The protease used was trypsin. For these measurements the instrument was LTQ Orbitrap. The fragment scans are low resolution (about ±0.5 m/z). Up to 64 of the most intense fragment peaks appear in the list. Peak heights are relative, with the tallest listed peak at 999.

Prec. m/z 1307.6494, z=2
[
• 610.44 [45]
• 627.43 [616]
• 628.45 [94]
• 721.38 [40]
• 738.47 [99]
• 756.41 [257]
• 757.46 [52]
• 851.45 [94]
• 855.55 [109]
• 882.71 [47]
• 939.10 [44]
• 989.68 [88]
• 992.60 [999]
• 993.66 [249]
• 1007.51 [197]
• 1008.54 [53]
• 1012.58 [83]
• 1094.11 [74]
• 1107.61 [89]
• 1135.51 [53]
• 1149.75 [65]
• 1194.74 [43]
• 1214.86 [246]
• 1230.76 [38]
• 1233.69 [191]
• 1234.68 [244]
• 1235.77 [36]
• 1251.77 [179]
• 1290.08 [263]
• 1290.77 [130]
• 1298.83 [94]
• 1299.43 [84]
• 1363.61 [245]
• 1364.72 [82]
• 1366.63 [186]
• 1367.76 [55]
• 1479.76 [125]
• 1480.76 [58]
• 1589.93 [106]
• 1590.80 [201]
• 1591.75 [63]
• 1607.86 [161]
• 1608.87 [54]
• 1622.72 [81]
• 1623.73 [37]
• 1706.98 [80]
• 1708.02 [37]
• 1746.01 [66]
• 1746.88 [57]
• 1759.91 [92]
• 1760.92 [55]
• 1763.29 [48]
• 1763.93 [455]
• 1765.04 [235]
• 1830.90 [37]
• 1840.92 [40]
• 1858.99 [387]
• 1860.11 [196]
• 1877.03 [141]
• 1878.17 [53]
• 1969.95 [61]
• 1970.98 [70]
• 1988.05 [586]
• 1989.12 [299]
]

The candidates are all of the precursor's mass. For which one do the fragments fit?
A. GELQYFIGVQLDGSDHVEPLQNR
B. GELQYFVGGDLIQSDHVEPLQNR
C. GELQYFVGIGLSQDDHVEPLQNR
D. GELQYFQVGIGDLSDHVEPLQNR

Result: A, GELQYFIGVQLDGSDHVEPLQNR. The number of matched b and y ions is 27 for A, 16 for B, 17 for C and 18 for D.

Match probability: 99%
Fragment annotation: 610.44 -> y5-17, 627.43 -> y5, 628.45 -> y5 13C, 721.38 -> b6-17, 738.47 -> b6 or y6-18, 756.41 -> y6, 757.46 -> y6 13C, 851.45 -> b7, 855.55 -> y7, 882.71 -> y16^2, 939.10 -> y17^2, 989.68 -> b9-18, 992.60 -> y8, 993.66 -> y8 13C, 1007.51 -> b9, 1008.54 -> b9 13C, 1012.58 -> y18^2, 1094.11 -> y19^2, 1107.61 -> y9, 1135.51 -> b10, 1194.74 -> y10, 1214.86 -> y21^2, 1230.76 -> b11-18, 1233.69 -> y11-18, 1234.68 -> y11-17, 1235.77 -> y11-17 13C, 1251.77 -> y11, 1298.83 -> precursor-18^2, 1363.61 -> b12, 1364.72 -> b12 13C, 1366.63 -> y12, 1367.76 -> y12 13C, 1479.76 -> y13, 1480.76 -> y13 13C, 1589.93 -> y14-18, 1590.80 -> y14-17, 1591.75 -> y14-17 13C, 1607.86 -> y14, 1608.87 -> y14 13C, 1622.72 -> b15, 1623.73 -> b15 13C, 1706.98 -> y15, 1708.02 -> y15 13C, 1746.01 -> y16-18, 1759.91 -> b16, 1760.92 -> b16 13C, 1763.93 -> y16, 1765.04 -> y16 13C, 1830.90 -> a17, 1840.92 -> b17-18, 1858.99 -> b17, 1860.11 -> b17 13C, 1877.03 -> y17, 1878.17 -> y17 13C, 1969.95 -> b18-18, 1988.05 -> b18, 1989.12 -> b18 13C